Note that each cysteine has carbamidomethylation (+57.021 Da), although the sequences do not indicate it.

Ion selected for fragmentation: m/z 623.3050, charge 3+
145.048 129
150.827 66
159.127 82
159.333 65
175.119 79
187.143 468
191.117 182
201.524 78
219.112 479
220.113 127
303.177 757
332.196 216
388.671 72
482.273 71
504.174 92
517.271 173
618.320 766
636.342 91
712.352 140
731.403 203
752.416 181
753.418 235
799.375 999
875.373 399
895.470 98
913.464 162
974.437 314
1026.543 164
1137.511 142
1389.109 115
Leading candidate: AMHGYISDVYITVDQR
Chance of being right: 0.90
Monoisotopic mass: 1866.8934 Da
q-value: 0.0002
Species: Caenorhabditis elegans
Neutral mass: 1866.893 Da
Annotated peaks:
175.119 y1
303.177 y2
517.271 y4
618.320 y5
731.403 y6
875.373 b8
974.437 b9
1137.511 b10

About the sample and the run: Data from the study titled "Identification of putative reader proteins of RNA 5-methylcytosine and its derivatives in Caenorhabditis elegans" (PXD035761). Species: Caenorhabditis elegans. Conditions of this sample: material: whole worm lysate, RNA bait pulldown; time: gravid adult; medium: NGM plates with E. coli HB101. Cleaved with trypsin. Mass spectrometer: Q Exactive. Note that fragments of known charge are reported as if singly charged.